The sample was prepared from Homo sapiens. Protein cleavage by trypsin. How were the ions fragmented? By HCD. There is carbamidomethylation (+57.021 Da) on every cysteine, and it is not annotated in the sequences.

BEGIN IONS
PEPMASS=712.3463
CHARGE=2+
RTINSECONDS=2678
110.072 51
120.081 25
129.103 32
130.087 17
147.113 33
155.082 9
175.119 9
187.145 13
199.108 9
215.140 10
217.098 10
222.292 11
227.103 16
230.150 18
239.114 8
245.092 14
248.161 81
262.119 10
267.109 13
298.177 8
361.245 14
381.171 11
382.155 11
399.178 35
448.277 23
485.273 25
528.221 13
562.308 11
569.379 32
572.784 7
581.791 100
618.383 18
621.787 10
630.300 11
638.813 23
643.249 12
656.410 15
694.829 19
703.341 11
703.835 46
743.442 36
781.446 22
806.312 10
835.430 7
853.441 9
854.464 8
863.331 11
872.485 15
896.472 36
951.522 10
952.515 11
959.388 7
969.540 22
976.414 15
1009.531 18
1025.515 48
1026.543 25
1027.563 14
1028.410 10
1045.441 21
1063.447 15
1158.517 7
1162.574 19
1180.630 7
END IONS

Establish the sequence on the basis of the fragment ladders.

A precursor at m/z 712.3463 with charge 2+ means a neutral mass of 1422.678 Da.

From a start of water plus a proton (19.018), the y ions read from the C-terminal end:
y1 147.113: +128.095 = K
y2 248.161: +101.048 = T
y3 361.245: +113.084 = L/I
y4 448.277: +87.032 = S
y6 618.383: +170.106 = possibly A + V, or G + L/I
y7 781.446: +163.063 = Y
y8 896.472: +115.026 = D
y9 1025.515: +129.043 = E
y10 1162.574: +137.059 = H
Delta (MH+ - last y): 261.11 = possibly F + N

Series: b; read from: N-terminus; start: a proton (1.007):
b2 262.119: +261.112 = possibly F + N
b3 399.178: +137.059 = H
b4 528.221: +129.043 = E
b5 643.249: +115.028 = D
b6 806.312: +163.063 = Y
b7 863.331: +57.019 = G
b8 976.414: +113.083 = L/I
b9 1063.447: +87.033 = S
Step from the last b ion to MH+ less water: 342.23 = a stretch that the mass alone does not identify

What the steps support is [261.112 Da]HEDYGLSLTK; they leave the rest open. Leu and Ile weigh the same, so both are written L.

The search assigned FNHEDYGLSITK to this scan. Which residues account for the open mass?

261.112: FN, 261.111 by calculation
Whole peptide: calculated 1422.678 Da, measured 1422.678.

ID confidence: secure, 99%
Assigned peaks: 110.07: immonium H | 120.08: immonium F | 129.10: y1-H2O | 130.09: y1-NH3 | 147.11: y1 | 187.15: internal IT-CO | 215.14: internal IT | 230.15: y2-H2O | 239.11: internal HE-CO | 245.09: b2-NH3 | 248.16: y2 | 262.12: b2 | 267.11: internal HE | 361.25: y3 | 381.17: b3-H2O | 382.16: b3-NH3 | 399.18: b3 | 448.28: y4 | 528.22: b4 | 572.78: y10-H2O++ | 581.79: y10++ | 618.38: y6 | 638.81: y11++ | 643.25: b5 | 703.34: p-H2O++ | 703.84: p-NH3++ | 781.45: y7 | 806.31: b6 | 863.33: b7 | 896.47: y8 | 959.39: b8-NH3 | 976.41: b8 | 1025.52: y9 | 1045.44: b9-H2O | 1063.45: b9 | 1158.52: b10-H2O | 1162.57: y10